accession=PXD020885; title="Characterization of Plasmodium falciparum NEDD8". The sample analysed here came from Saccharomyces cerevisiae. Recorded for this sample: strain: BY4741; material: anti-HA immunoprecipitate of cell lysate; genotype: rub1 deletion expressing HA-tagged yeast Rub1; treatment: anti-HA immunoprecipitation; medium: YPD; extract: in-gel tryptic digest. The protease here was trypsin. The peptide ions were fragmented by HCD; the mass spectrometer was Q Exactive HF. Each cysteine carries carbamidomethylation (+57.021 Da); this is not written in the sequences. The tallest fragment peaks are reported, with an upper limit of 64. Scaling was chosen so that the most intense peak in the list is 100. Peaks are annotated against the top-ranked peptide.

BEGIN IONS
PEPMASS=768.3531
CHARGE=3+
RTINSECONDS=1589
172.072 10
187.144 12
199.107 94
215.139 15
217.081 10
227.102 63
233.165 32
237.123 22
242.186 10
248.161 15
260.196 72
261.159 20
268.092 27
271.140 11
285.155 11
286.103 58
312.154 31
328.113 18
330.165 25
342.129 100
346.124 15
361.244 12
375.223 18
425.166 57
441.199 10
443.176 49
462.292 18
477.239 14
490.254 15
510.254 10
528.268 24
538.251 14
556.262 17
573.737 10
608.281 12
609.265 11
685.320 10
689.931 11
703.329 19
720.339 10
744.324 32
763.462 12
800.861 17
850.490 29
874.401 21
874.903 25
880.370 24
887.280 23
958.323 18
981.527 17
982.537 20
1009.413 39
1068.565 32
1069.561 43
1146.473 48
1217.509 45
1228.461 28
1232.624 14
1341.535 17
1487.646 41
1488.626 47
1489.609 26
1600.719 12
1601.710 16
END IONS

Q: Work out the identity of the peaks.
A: 342.13: b3+; 199.11: a2+; 260.20: y2+; 227.10: b2+; 425.17: b4-H2O+; 443.18: b4+; 1146.47: y9+; 1217.51: y10+; 1487.65: y13+; 1009.41: y8+; 233.17: int. IF-CO; 744.32: y13++; 312.15: int. DTI-H2O; 330.17: int. DTI; 874.90: y15++ isotope; 528.27: a5+; 880.37: y7+; 874.40: y15++; 261.16: int. IF; 703.33: b6+; 328.11: int. EDT-H2O; 375.22: y3+; 800.86: y14++; 556.26: b5+; 1601.71: y14+ isotope; 215.14: int. TI; 346.12: int. EDT; 490.25: y4+; 538.25: b5-H2O+; 1600.72: y14+; 187.14: int. TI-CO; 285.16: int. IGN; 271.14: int. GNV; 217.08: int. DT; 242.19: y2-H2O+; 720.34: y6+; 573.74: y9++; 685.32: b6-H2O+; 172.07: int. GN

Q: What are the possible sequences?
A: {"PEDTIFIGNVAHECTEDDLK": 0.99}

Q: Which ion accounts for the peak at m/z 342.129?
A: m/z 342.129 is b3+: the first 3 residues (PED), charge 1+.

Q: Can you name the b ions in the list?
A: b2, b3, b4, b5 and b6.

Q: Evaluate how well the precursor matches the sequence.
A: Calculation gives m/z 768.3547, hence an error of -2.1 ppm.